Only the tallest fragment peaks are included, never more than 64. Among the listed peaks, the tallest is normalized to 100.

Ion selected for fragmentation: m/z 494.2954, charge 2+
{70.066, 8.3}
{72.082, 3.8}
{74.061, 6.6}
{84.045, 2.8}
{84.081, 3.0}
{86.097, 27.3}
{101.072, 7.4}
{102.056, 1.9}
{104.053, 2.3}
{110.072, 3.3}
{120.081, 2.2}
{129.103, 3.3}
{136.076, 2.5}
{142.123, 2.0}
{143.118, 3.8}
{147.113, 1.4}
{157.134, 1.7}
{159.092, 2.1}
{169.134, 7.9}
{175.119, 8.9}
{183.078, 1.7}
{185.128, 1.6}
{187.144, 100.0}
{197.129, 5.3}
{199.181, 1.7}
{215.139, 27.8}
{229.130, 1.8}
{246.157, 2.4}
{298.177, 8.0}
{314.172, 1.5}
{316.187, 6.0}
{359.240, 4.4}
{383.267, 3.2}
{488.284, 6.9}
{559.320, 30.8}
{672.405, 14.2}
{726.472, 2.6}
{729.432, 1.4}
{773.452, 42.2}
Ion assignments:
175.119 → y1 +R
246.157 → y2 +A
359.240 → y3 +L
488.284 → y4 +E
559.320 → y5 +A
672.405 → y6 +I
773.452 → y7 +T
215.139 → b2 +TL
316.187 → b3 +T
229.130 → y2-NH3
197.129 → b2-H2O
298.177 → b3-H2O
74.061 → a1
187.144 → a2
157.134 → internal IA-CO
185.128 → internal IA
314.172 → internal IAE
84.045 → immonium E-H2O
86.097 → immonium L/I
102.056 → immonium E
Interpretation: TLTIAELAR [99%]
Modifications: none
Formula: C43H78N12O14
Backbone bonds with an ion: 7 of 8
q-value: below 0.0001
From protein: UDP-3-O-acylglucosamine N-acyltransferase (lpxD, A1B1F2)
Location: 2-10

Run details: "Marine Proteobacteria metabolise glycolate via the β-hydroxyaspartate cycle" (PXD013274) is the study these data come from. The sample was sourced from Paracoccus denitrificans PD1222. Experimental condition: strain: PD1222; material: cells; time: mid-exponential phase; extract: SDS lysate, tryptic peptides (SP3). Protease for the digest: trypsin. Measurements were performed with Q Exactive as the instrument.